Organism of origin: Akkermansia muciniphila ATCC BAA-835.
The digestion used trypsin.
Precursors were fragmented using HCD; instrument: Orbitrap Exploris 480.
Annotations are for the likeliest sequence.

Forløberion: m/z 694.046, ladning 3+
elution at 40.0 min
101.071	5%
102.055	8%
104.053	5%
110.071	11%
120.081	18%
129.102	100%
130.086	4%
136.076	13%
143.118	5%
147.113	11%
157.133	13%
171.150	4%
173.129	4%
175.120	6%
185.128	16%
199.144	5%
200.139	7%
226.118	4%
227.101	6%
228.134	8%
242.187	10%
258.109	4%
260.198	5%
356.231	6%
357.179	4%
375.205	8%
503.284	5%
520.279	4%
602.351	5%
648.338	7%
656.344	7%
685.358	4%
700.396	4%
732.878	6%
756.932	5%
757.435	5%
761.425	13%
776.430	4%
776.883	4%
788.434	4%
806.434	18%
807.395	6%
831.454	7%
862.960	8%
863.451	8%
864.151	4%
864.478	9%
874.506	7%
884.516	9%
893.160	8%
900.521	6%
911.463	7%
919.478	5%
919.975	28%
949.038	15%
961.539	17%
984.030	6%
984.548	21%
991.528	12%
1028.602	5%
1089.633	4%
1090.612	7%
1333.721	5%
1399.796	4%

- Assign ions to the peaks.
  y1+ +K = 147.11, y2+ +I = 260.20, y4+ +EM = 520.28, y5+ +Q = 648.34, y6+ +I = 761.43, y7+ +I = 874.51, y8+ +S = 961.54, y9+ +K = 1089.63, y11+ +ED = 1333.72, y12++ +M = 732.88, y14++ +LF = 862.96, y15++ +N = 919.98, y16++ +K = 984.03, b2+ +LK = 242.19, b3+ +N = 356.23, y1-H2O+ = 129.10, y1-NH3+ = 130.09, y15-NH3++ = 911.46, internal NLF = 375.21, imm Q = 101.07, imm E = 102.06, imm M = 104.05, imm F = 120.08

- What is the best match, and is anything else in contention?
  LKNLFMEDKSIIQEMIK (99%)

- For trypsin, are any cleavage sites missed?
  Missed cleavages: 2; C-terminal to K2 and K9.

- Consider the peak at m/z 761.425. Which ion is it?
  Peak at m/z 761.425, assigned y6+: the last 6 residues (IQEMIK), charge 1+.

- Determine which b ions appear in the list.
  b2 and b3.